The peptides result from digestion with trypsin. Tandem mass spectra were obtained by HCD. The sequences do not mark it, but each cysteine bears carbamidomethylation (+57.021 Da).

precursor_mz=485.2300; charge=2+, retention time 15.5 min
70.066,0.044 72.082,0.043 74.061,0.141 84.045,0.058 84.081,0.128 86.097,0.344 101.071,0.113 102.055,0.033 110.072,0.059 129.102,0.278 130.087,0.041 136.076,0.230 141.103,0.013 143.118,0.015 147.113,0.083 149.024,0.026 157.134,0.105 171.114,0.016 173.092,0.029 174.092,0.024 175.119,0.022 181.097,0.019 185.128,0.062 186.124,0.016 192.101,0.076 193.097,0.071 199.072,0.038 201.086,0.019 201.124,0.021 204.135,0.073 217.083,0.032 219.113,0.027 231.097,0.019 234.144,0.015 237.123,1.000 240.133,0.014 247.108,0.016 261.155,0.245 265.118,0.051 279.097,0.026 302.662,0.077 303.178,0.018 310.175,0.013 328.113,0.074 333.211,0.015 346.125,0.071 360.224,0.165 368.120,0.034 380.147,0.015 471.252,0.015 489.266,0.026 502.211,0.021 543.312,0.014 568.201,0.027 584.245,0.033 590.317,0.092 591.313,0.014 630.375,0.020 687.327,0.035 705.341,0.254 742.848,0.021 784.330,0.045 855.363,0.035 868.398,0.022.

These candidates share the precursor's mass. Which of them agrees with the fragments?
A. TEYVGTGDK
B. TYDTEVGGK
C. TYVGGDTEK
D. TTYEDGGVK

Result: B, TYDTEVGGK. The b and y ions that match come to 3 for A, 10 for B, 4 for C and 3 for D.

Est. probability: 99%
Assigned peaks: y1 = 147.113, y2 = 204.135, y3 = 261.155, y4 = 360.224, y5 = 489.266, y6 = 590.317, y7 = 705.341, y8 = 868.398, b2 = 265.118, b3 = 380.147, y1-H2O = 129.102, y1-NH3 = 130.087, y2-H2O = 186.124, y5-H2O = 471.252, y7-H2O = 687.327, b2-H2O = 247.108, a1 = 74.061, a2 = 237.123, internal DT-H2O = 199.072, internal DT = 217.083, internal TE = 231.097, internal YD = 279.097, internal DTE-H2O = 328.113, internal DTE = 346.125, immonium V = 72.082, immonium E-H2O = 84.045, immonium K-NH3 = 84.081, immonium E = 102.055, immonium Y = 136.076